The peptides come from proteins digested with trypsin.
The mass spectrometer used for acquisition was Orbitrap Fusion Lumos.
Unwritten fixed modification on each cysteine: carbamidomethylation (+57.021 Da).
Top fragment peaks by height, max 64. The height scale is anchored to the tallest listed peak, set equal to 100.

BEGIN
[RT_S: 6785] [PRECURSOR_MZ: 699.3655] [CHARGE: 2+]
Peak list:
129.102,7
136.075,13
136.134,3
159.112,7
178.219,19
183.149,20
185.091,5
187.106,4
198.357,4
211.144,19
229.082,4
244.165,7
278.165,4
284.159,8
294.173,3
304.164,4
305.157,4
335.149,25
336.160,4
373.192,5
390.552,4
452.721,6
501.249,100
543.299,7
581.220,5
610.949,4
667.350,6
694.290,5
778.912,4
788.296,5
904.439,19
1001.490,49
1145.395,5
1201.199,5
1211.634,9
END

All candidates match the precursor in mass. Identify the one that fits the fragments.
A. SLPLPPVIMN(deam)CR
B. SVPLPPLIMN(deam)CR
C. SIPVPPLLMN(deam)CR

Option B: SVPLPPLIMN(deam)CR.

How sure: 98%
Peak labels:
  159.112 a2
  183.149 internal-PL-CO
  187.106 b2
  211.144 internal-PL
  284.159 b3
  335.149 y2
  452.721 y7 2+
  501.249 y8 2+
  581.220 y4
  667.350 internal-PPLIMN(deam)
  694.290 y5
  904.439 y7
  1001.490 y8
  1211.634 y10